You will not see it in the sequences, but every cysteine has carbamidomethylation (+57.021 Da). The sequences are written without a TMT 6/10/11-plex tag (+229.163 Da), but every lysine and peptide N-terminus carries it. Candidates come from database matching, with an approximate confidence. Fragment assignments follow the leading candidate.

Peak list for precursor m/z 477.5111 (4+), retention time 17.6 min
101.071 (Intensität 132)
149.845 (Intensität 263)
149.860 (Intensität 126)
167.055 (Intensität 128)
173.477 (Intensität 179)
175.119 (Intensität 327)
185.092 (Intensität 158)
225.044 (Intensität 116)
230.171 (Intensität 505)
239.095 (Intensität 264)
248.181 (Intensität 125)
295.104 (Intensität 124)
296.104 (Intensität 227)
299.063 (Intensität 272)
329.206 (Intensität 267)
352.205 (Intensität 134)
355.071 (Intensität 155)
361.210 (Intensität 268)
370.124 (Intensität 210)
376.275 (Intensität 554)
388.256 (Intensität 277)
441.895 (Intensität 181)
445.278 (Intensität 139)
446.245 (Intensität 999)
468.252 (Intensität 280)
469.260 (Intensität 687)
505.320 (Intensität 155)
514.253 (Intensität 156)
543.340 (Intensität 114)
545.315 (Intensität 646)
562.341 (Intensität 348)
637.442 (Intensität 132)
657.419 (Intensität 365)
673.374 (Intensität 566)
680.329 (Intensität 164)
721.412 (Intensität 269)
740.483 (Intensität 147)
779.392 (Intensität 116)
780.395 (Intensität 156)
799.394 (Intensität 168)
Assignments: {"y1+": 376.275, "y4+": 721.412, "y4++": 361.210, "b2+": 446.245, "b3+": 545.315, "b4+": 673.374, "y4-CH4SO+": 657.419, "y4-H2O++": 352.205, "y12-NH3++": 780.395, "internal PSLTD": 514.253, "Q immonium": 101.071, "whole tag": 230.171}
Proposed sequence: TDVQPSLTDPM[Oxidation]TK
Probability: 0.90
Modifications: oxidation on M11 | Share of listed intensity explained: 45% | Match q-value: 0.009 | Protein match: Hydroxyproline-rich cell wall protein (CHLRE_16g693600v5, A0A2K3CSD7) | Position in protein: 54-66 | Protein's organism: Chlamydomonas reinhardtii | Neutral mass: 1906.015 Da | Order not fixed by the main ion series: T1-D2, P5-D9, P10-T12

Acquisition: Taxonomy: Chlamydomonas reinhardtii. The sample: material: extracellular vesicles from culture medium. Proteins were cut into peptides with trypsin. The instrument in this experiment was Orbitrap Fusion; ions were fragmented by HCD.